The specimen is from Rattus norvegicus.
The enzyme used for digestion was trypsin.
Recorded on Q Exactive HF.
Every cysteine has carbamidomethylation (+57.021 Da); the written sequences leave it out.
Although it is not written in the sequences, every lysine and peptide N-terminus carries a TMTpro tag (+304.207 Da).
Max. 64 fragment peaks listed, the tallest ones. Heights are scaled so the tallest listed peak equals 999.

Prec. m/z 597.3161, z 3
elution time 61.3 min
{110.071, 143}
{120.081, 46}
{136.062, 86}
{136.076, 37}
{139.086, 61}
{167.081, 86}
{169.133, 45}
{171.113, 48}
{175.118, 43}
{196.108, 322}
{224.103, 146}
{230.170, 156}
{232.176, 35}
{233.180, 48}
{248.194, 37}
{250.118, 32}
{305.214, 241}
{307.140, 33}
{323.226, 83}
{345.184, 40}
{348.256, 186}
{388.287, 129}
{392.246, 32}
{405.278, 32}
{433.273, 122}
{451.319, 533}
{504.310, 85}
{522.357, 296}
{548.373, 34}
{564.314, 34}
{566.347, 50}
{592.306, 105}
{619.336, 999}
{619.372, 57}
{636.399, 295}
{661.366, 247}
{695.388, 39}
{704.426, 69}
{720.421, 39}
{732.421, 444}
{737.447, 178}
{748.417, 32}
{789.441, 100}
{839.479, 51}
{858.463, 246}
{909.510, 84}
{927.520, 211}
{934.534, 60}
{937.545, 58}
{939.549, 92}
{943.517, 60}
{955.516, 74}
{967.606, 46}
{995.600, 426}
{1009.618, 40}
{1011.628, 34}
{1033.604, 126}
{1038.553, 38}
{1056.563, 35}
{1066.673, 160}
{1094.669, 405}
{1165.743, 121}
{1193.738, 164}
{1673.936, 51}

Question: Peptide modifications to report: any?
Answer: Yes, record phosphorylation on S6.

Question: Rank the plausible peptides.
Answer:
1) QADIGS[Phospho]PTNAK (secure)

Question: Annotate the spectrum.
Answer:
171.113  internal IG
305.214  tag ion
405.278  a1+
433.273  b1+
451.319  y1+
504.310  b2+
522.357  y2+
619.336  b3+
619.372  y3-NH3+
636.399  y3+
704.426  a4+
720.421  y4-NH3+
732.421  b4+
737.447  y4+
789.441  b5+
858.463  b6-H3PO4+
955.516  b7-H3PO4+
1056.563  b8-H3PO4+

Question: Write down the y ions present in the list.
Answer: y1, y2, y3 and y4.

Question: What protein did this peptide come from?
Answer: Synaptopodin-2 (Synpo2, D4A702), residues 1009 to 1019 (shared; other genes: 1).

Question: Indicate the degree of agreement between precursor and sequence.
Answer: Using the theoretical m/z of 597.3162, one obtains an error of -0.2 ppm.